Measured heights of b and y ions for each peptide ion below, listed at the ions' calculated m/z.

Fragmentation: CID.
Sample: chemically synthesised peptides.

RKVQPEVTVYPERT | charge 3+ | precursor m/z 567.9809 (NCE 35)
251.635;4 y4 2+
276.167;2 y2
305.195;2 b5 2+
333.166;9 y5 2+
369.716;17 b6 2+
382.701;2 y6 2+
384.272;3 b3
405.209;10 y3
419.251;41 b7 2+
433.224;2 y7 2+
469.775;36 b8 2+
482.759;2 y8 2+
502.262;77 y4
512.330;14 b4
519.309;49 b9 2+
547.280;5 y9 2+
595.806;8 y10 2+
600.840;25 b10 2+
609.383;2 b5
649.367;3 b11 2+
665.325;100 y5
713.888;3 b12 2+
738.426;7 b6
764.394;26 y6
837.494;11 b7
865.441;27 y7
938.542;3 b8
964.510;8 y8
1037.610;4 b9

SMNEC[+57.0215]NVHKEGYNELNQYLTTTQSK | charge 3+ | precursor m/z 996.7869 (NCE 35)
333.123;2 b3
362.203;5 y3
462.165;5 b4
463.251;19 y4
471.251;9 y8 2+
486.687;2 b8 2+
535.280;2 y9 2+
550.734;3 b9 2+
564.299;31 y5
592.301;3 y10 2+
615.255;11 b10 2+
622.196;5 b5
643.766;5 b11 2+
648.843;3 y11 2+
665.346;65 y6
713.365;4 y12 2+
725.298;15 b12 2+
736.239;9 b6
770.386;6 y13 2+
778.430;76 y7
782.319;35 b13 2+
835.307;20 b7
846.841;47 b14 2+
851.918;13 y14 2+
880.429;10 y15 2+
903.383;72 b15 2+
941.494;88 y8
944.950;15 y16 2+
960.404;56 b16 2+
972.366;48 b8
1008.997;20 y17 2+
1024.433;27 b17 2+
1069.552;53 y9
1077.527;55 y18 2+
1100.461;19 b9
1105.965;41 b18 2+
1127.061;5 y19 2+
1162.507;56 b19 2+
1183.595;100 y10
1184.082;67 y20 2+
1213.031;21 b20 2+
1229.504;9 b10
1264.098;27 y21 2+
1286.525;7 b11
1296.679;46 y11
1314.079;7 b22 2+
1328.619;15 y22 2+
1378.108;28 b23 2+
1385.641;11 y23 2+
1421.624;10 b24 2+
1425.722;13 y12
1449.589;8 b12
1451.161;6 y24 2+
1539.765;12 y13
1563.631;2 b13
1692.674;4 b14
1702.828;2 y14
1759.850;4 y15
1805.758;1 b15
1888.892;3 y16

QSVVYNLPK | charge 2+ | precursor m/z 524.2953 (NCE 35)
216.098;5 b2
244.166;17 y2
315.166;5 b3
357.250;8 y3
367.216;4 y6 2+
414.235;5 b4
416.750;9 y7 2+
460.266;3 y8 2+
471.293;30 y4
577.298;3 b5
634.356;100 y5
733.424;28 y6
804.425;3 b7
832.493;15 y7
901.478;2 b8
919.525;2 y8

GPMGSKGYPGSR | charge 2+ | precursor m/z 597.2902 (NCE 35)
175.119;2 y1
286.122;4 b3
319.172;2 y3
343.143;3 b4
382.706;3 y7 2+
416.225;55 y4
426.222;2 y8 2+
430.175;11 b5
454.733;16 y9 2+
466.718;1 b10 2+
520.253;16 y10 2+
558.270;21 b6
568.779;11 y11 2+
579.289;25 y5
615.292;5 b7
636.310;100 y6
764.405;28 y7
778.355;27 b8
851.437;16 y8
875.408;2 b9
908.458;38 y9
932.429;2 b10
1019.461;4 b11
1039.499;13 y10

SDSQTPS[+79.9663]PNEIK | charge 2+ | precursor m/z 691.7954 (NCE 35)
203.066;1 b2
260.197;10 y2
290.098;2 b3
389.239;2 y3
418.157;6 b4
432.697;5 y7 2+
483.221;10 y8 2+
503.282;11 y4
519.205;40 b5
547.250;5 y9 2+
590.766;20 y10 2+
600.335;8 y5
616.257;26 b6
648.279;7 y11 2+
767.333;11 y6
783.256;2 b7
864.386;100 y7
965.434;20 y8
994.351;2 b9
1093.493;1 y9
1123.394;7 b10
1180.525;2 y10
1236.478;7 b11

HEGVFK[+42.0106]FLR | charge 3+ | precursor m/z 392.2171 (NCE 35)
175.119;7 y1
218.139;7 y3 2+
285.637;4 b5 2+
288.203;17 y2
303.192;16 y4 2+
370.690;97 b6 2+
376.726;46 y5 2+
423.199;32 b4
435.271;100 y3
444.224;20 b7 2+
500.766;10 b8 2+
570.267;8 b5
605.377;14 y4
740.373;5 b6
887.441;2 b7

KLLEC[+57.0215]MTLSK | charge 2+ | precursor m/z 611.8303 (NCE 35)
234.145;13 y2
242.186;7 b2
347.229;8 y3
355.270;8 b3
438.720;3 b7 2+
448.277;12 y4
484.313;10 b4
491.241;2 y8 2+
538.778;5 b9 2+
547.783;5 y9 2+
579.317;15 y5
644.344;2 b5
739.348;43 y6
775.384;6 b6
868.390;45 y7
876.432;11 b7
981.474;100 y8
989.516;27 b8
1076.548;24 b9
1094.558;74 y9

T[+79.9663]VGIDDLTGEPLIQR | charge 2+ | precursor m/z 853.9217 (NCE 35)
281.090;2 b2
303.178;15 y2
406.735;4 y7 2+
416.262;19 y3
451.195;6 b4
457.259;4 y8 2+
513.801;4 y9 2+
529.346;6 y4
566.222;57 b5
571.314;8 y10 2+
626.398;100 y5
628.828;5 y11 2+
681.249;11 b6
685.370;10 y12 2+
713.880;37 y13 2+
755.441;50 y6
763.415;19 y14 2+
794.333;11 b7
812.462;76 y7
895.381;5 b8
913.510;52 y8
952.402;4 b9
1026.594;19 y9
1081.445;13 b10
1141.621;15 y10
1178.498;4 b11
1256.648;18 y11
1291.582;4 b12
1369.732;2 y12
1404.666;7 b13
1426.754;2 y13
1532.724;10 b14

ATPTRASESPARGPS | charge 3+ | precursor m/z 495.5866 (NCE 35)
173.092;8 b2
292.661;11 y6 2+
336.177;5 y7 2+
407.706;3 b8 2+
451.222;8 b9 2+
584.315;11 y6
656.834;100 y13 2+
671.347;3 y7

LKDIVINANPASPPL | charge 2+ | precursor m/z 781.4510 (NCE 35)
229.155;6 y2
326.207;62 y3
357.213;1 b3
413.239;6 y4
470.297;2 b4
484.277;2 y5
569.366;10 b5
575.335;1 b11 2+
581.329;18 y6
667.377;5 b13 2+
682.450;28 b6
695.372;8 y7
715.904;10 b14 2+
724.909;4 y14 2+
766.409;4 y8
796.493;4 b7
867.530;9 b8
880.452;18 y9
981.573;18 b9
993.536;12 y10
1092.605;3 y11
1149.663;15 b11
1236.695;100 b12
1333.747;2 b13